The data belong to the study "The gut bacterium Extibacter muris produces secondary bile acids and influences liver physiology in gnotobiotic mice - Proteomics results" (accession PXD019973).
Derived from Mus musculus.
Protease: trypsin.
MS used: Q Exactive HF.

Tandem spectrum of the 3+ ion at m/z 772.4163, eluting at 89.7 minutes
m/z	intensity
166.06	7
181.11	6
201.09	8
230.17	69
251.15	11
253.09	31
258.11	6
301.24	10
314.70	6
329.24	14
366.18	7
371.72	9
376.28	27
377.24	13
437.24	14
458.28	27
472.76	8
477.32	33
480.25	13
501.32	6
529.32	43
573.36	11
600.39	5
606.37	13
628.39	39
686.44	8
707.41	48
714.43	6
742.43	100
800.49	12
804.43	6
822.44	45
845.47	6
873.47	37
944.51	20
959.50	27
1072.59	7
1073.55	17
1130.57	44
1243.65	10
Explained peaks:
376.28  y1 +K(tmt)
477.32  y2 +T
606.37  y3 +E
707.41  y4 +T
822.44  y5 +D
959.50  y6 +H
480.25  y6 2+
1072.59  y7 +I
329.24  b1 +(tmt)-V
458.28  b2 +E
529.32  b3 +A
628.39  b4 +V
742.43  b5 +N
873.47  b6 +M
944.51  b7 +A
1073.55  b8 +E
1130.57  b9 +G
1243.65  b10 +I
804.43  y5-H2O
301.24  a1
501.32  a3
600.39  a4
714.43  a5
845.47  a6
201.09  EA internal
251.15  IH internal
253.09  HD internal
258.11  AEG internal
366.18  IHD internal
230.17  intact tag
Putative peptide: (tmt)-VEAVNMAEGIIHDTETK(tmt) 0.99
PTMs: a TMT 6/10/11-plex tag on the N-terminus and a TMT 6/10/11-plex tag on K17
Share of listed intensity explained: 89%
Bonds covered: 16 of 16
Protein: Stress-70 protein, mitochondrial (Hspa9, P38647)
Residues: 579-595
Species: Mus musculus
Order taken from the database: none